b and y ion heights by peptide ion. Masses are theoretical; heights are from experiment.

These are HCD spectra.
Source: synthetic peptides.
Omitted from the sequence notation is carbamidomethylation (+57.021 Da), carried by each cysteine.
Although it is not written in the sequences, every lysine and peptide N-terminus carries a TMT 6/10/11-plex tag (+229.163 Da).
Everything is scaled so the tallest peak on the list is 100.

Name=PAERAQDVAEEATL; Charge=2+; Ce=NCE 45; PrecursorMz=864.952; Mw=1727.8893
"peak_mz","abundance [%]","annotation"
"132.102","10","y1"
"233.150","24","y2"
"398.260","26","b2"
"499.267","100","b7^2+"
"527.303","30","b3"
"548.801","15","b8^2+"
"584.320","17","b9^2+"
"648.841","29","b10^2+"
"713.362","16","b11^2+"
"754.441","10","b5"
"997.526","37","b7"
"1096.595","11","b8"

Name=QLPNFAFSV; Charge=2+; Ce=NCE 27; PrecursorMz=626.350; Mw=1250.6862
"peak_mz","abundance [%]","annotation"
"118.086","4","y1"
"205.118","50","y2"
"352.187","15","y3"
"358.229","2","b1"
"471.313","21","b2"
"682.409","44","b4"
"829.477","30","b5"
"900.514","100","b6"
"1047.583","34","b7"

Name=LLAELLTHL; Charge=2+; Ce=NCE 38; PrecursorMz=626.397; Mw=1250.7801
"peak_mz","abundance [%]","annotation"
"269.161","17","y2"
"343.254","26","b1"
"370.208","4","y3"
"456.338","41","b2"
"483.293","1","y4"
"527.375","100","b3"
"560.850","1","b8^2+"
"656.418","16","b4"
"769.502","20","b5"
"882.586","10","b6"
"983.634","6","b7"

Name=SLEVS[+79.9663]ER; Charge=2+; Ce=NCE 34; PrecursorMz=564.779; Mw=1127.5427
"peak_mz","abundance [%]","annotation"
"175.119","100","y1"
"304.162","33","y2"
"317.202","20","b1"
"430.286","17","b2"
"559.329","70","b3"
"658.397","15","b4"

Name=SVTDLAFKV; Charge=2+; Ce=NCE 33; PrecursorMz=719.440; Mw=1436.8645
"peak_mz","abundance [%]","annotation"
"317.202","38","b1"
"416.271","33","b2"
"475.344","28","y2"
"517.318","15","b3"
"622.413","33","y3"
"632.345","100","b4"
"660.900","90","b8^2+"
"693.450","32","y4"
"745.429","29","b5"
"806.534","60","y5"
"816.466","29","b6"
"921.561","13","y6"
"963.535","12","b7"
"1022.608","22","y7"
"1121.677","11","y8"

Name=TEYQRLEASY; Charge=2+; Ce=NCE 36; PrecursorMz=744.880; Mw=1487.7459
"peak_mz","abundance [%]","annotation"
"182.081","40","y1"
"269.113","47","y2"
"331.218","22","b1"
"454.245","46","b5^2+"
"460.260","100","b2"
"510.787","15","b6^2+"
"575.309","82","b7^2+"
"610.827","25","b8^2+"
"623.324","96","b3"
"654.343","33","b9^2+"
"738.378","15","y6"
"751.382","60","b4"
"866.437","33","y7"
"1029.500","61","y8"
"1149.610","11","b7"
"1158.543","38","y9"

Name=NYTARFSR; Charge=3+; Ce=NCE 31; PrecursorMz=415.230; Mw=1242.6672
"peak_mz","abundance [%]","annotation"
"175.119","31","y1"
"262.151","15","y2"
"318.682","19","y5^2+"
"344.213","77","b1"
"409.219","100","y3"
"418.235","23","b5^2+"
"450.738","19","y7^2+"
"491.769","7","b6^2+"
"507.276","93","b2"
"535.285","30","b7^2+"
"608.324","38","b3"
"679.361","17","b4"

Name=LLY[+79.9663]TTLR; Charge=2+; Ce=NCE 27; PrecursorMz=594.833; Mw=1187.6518
"peak_mz","abundance [%]","annotation"
"175.119","100","y1"
"288.203","27","y2"
"343.254","40","b1"
"456.338","17","b2"
"733.328","13","y5"
"800.416","12","b4"
"846.412","36","y6"
"901.463","39","b5"
"1014.547","42","b6"

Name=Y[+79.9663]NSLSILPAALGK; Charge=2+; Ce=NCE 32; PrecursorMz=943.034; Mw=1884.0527
"peak_mz","abundance [%]","annotation"
"376.276","14","y1"
"433.297","34","y2"
"473.200","11","b1"
"546.381","16","y3"
"587.243","8","b2"
"617.418","14","y4"
"674.275","8","b3"
"688.456","5","y5"
"785.508","100","y6"
"787.359","14","b4"
"874.391","10","b5"
"898.592","32","y7"
"987.475","16","b6"
"1011.676","8","y8"
"1098.708","14","y9"
"1100.559","46","b7"
"1211.792","3","y10"
"1268.649","4","b9"
"1298.824","3","y11"
"1339.686","5","b10"
"1412.867","3","y12"
"1452.770","4","b11"
"1509.792","2","b12"